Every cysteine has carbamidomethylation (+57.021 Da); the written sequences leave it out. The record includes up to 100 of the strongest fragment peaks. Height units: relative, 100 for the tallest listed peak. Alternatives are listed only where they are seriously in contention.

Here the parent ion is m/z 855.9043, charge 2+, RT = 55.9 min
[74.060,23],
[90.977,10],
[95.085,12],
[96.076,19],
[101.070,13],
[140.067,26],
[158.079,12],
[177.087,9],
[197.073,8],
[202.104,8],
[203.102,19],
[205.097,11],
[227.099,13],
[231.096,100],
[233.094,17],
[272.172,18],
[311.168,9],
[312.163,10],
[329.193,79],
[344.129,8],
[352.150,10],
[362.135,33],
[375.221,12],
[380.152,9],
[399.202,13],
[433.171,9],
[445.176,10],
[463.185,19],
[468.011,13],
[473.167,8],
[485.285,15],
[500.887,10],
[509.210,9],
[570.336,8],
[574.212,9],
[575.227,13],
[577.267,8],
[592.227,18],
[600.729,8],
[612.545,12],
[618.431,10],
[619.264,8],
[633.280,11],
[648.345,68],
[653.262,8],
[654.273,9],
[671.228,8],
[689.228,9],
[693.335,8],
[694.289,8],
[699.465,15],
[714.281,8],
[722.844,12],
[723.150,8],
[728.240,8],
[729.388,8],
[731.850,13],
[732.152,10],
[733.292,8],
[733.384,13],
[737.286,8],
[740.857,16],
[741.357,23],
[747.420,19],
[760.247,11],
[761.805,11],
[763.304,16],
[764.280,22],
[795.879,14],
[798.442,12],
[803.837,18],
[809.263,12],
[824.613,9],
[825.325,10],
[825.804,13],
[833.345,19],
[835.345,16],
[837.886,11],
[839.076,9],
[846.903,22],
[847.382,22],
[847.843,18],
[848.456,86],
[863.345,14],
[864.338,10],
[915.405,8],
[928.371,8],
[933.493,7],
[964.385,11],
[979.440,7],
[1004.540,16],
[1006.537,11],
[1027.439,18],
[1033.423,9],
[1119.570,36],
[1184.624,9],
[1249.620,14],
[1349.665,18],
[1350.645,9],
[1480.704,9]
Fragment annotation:
y2 +PR 272.172
y3 +G 329.193
y5 +GV 485.285
y6 +Y 648.345
y7 +V 747.420
y8 +T 848.456
y10 +GV 1004.540
y11 +D 1119.570
y13 +TE 1349.665
y14 +M 1480.704
y14(2+) 740.857
b2 +TE 231.096
b3 +M 362.135
b4 +T 463.185
b5 +E 592.227
b7 +DG 764.280
b8 +V 863.345
b9 +T 964.385
y3-NH3 312.163
y14-H2O(2+) 731.850
b3-H2O 344.129
b4-H2O 445.176
b5-H2O 574.212
a1 74.060
a2 203.102
a8 835.345
precursor-H2O(2+) 846.903
precursor-NH3(2+) 847.382
MT internal 233.094
y14(2+)+i 741.357
Putative peptide: TEMTEDGVTVYGVGPR
Assignment confidence: firm
PTMs: none
Formula: C72H115N19O27S
Calculated monoisotopic mass: 1709.7931 Da
Error: +0.6 ppm
Cleavages seen: 12 of 15
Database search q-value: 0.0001
Protein match: ABC transporter ATP-binding protein (abcA, I3R3B0)
Location: 245-260
Species: Haloferax mediterranei
Stretches of unproven order: T1-E2, G12-V13, P15-R16

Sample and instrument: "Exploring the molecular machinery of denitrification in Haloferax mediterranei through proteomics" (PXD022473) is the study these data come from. Sample from Haloferax mediterranei ATCC 33500. Conditions of this sample: strain: R-4 (ATCC 33500); material: membrane fraction (detergent micelles); genotype: wild type; treatment: anaerobic with 50 mM nitrate (denitrifying); time: 6 days anaerobic incubation; medium: 20% salt water with 0.5% yeast extract; extract: Triton X-100 solubilised membrane proteins; method: reversed-phase peptide LC, positive ESI QTOF, Auto MS/MS. The peptides come from proteins digested with trypsin. Fragmentation | CID.